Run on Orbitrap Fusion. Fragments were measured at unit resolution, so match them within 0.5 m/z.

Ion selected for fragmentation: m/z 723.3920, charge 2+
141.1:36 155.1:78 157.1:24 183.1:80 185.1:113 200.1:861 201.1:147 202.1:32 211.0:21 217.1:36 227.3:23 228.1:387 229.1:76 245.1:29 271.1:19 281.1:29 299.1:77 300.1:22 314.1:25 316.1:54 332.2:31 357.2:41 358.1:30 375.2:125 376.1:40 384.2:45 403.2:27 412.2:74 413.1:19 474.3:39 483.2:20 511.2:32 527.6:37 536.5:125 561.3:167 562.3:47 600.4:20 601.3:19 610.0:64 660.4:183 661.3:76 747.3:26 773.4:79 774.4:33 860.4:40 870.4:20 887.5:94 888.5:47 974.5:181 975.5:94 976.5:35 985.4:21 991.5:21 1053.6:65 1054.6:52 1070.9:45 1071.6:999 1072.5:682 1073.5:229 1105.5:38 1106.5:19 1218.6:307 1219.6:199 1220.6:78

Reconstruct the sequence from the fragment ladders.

For precursor m/z 723.3920 and charge 2+: neutral mass 1444.769 Da.

The y series goes from the C-terminus, and its starting value is water plus a proton (19.018):
y ion 185.1: +166.1 = residues not identified by this step
y ion 332.2: +147.1 = F
y ion 403.2: +71.0 = A
y ion 474.3: +71.1 = A
y ion 561.3: +87.0 = S
y ion 660.4: +99.1 = V
y ion 773.4: +113.0 = L/I
y ion 887.5: +114.1 = N
y ion 974.5: +87.0 = S
y ion 1071.6: +97.1 = P
y ion 1218.6: +147.0 = F
Last y ion to whole peptide (MH+): 227.2 = tentatively A + R, or K/Q + V, or L/I + N, order unknown

Series: b; read from: N-terminus; start: a proton (1.007):
b2 228.1: +227.1 = tentatively A + R, or K/Q + V, or L/I + N, order unknown
b3 375.2: +147.1 = F

So far the sequence reads {227.1}FPSNLVSAAF{166.1}, with masses in place of the unread parts. Leu and Ile weigh the same, so both are written L.

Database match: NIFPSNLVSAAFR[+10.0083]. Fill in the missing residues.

- NI: calculated 227.127, observed 227.1
- R[+10.0083]: calculated 166.109, observed 166.1
Its calculated mass is 1444.770 Da, and the precursor gives 1444.769.

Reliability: firm, 99%
Fragment matches:
- 185.1: y1
- 200.1: a2
- 211.0: b2-NH3
- 228.1: b2
- 314.1: y2-H2O
- 332.2: y2
- 357.2: b3-H2O
- 375.2: b3
- 376.1: b3 isotope
- 403.2: y3
- 474.3: y4
- 536.5: y10²⁺
- 561.3: y5
- 562.3: y5 isotope
- 610.0: y11²⁺
- 660.4: y6
- 661.3: y6 isotope
- 773.4: y7
- 774.4: y7 isotope
- 870.4: y8-NH3
- 887.5: y8
- 888.5: y8 isotope
- 974.5: y9
- 975.5: y9 isotope
- 1053.6: y10-H2O
- 1071.6: y10
- 1072.5: y10 isotope
- 1218.6: y11
- 1219.6: y11 isotope